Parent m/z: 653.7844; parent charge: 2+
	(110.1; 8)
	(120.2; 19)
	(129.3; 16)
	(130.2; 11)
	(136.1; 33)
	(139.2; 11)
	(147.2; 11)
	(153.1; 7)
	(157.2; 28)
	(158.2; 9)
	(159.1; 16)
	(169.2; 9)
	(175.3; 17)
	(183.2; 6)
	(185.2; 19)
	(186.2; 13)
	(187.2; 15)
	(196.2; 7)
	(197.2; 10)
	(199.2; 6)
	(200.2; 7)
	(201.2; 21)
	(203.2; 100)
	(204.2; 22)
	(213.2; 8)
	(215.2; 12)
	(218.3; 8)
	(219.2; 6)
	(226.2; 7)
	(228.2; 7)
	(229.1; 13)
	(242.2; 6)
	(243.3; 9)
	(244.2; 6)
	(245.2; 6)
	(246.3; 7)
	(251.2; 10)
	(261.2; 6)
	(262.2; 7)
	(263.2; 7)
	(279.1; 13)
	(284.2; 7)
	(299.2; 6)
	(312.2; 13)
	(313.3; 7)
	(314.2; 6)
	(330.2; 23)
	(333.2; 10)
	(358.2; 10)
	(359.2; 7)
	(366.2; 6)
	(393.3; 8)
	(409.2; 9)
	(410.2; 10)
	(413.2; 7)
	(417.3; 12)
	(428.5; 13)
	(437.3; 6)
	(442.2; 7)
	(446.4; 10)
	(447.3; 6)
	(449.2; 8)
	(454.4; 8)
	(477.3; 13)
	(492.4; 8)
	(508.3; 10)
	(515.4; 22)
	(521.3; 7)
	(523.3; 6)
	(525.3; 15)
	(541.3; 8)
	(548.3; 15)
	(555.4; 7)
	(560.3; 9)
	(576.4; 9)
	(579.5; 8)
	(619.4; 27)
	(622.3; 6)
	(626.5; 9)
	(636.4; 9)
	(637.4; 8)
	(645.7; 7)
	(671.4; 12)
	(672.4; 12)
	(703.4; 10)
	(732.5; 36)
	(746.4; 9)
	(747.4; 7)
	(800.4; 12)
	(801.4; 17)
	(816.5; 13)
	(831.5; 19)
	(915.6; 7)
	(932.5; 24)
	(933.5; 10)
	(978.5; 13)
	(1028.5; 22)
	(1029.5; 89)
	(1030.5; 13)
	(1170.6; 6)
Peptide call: M(+15.99)MPMEYVFSR
Estimated confidence: 0.65
Runners-up: MM(+15.99)PMEYVFSR (prob. 0.25)
The fragments leave the site open.
Observed mass: 1305.554 Da
Annotated peaks for the first candidate: 136.1 -> imm. Y, 157.2 -> y1-18, 175.3 -> y1, 245.2 -> y2-17, 251.2 -> a2, 261.2 -> b2-18, 262.2 -> y2, 279.1 -> b2, 358.2 -> b3-18, 409.2 -> y3, 508.3 -> y4, 636.4 -> b5, 671.4 -> y5, 800.4 -> y6, 1028.5 -> y8

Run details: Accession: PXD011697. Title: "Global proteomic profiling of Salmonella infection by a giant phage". Sample conditions: organism: Salmonella enterica serovar Typhimurium; material: cells; medium: M9CA medium with glucose. The protease used was trypsin. Instrument = Orbitrap Fusion Lumos. The fragment scans are low resolution (about ±0.5 m/z).